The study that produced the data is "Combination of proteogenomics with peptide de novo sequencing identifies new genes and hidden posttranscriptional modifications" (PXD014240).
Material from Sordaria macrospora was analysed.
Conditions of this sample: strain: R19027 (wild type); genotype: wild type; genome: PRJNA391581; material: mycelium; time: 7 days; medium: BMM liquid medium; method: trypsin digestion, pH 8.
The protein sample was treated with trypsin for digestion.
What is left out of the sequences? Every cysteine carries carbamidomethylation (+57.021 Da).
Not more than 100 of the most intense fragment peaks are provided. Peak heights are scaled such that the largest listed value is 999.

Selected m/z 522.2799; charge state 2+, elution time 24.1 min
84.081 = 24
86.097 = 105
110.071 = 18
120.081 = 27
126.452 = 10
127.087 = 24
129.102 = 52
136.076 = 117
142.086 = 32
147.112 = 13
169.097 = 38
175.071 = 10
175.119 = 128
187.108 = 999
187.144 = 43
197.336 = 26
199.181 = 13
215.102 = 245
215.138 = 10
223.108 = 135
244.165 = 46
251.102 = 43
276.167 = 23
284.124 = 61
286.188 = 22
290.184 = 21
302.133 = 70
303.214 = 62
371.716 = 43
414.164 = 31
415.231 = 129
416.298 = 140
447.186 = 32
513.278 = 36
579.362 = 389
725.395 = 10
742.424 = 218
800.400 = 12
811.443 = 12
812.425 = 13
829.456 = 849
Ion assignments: 84.08: imm. K-NH3; 86.10: imm. L/I; 136.08: imm. Y; 175.12: y1; 187.11: a2; 215.10: b2; 223.11: int. SY-CO; 251.10: int. SY; 284.12: b3-H2O; 286.19: y2-NH3; 290.18: y4++; 302.13: b3; 303.21: y2; 371.72: y5++; 414.16: int. SYY; 415.23: y6++; 416.30: y3; 447.19: b4-H2O; 513.28: precursor-H2O++; 579.36: y4; 725.40: y5-NH3; 742.42: y5; 811.44: y6-H2O; 812.43: y6-NH3; 829.46: y6
Peptide: DVSYYIKR (near certain, 99%)
Modified residues: none
Precursor error: +0.5 ppm
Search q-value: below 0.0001
From protein: DNA ligase (SMACR_00082, A0A8S8ZKB7)
Protein positions: 591-598
Organism: Sordaria macrospora
Measured neutral mass: 1042.545 Da
Order not shown by the fragments: D1-V2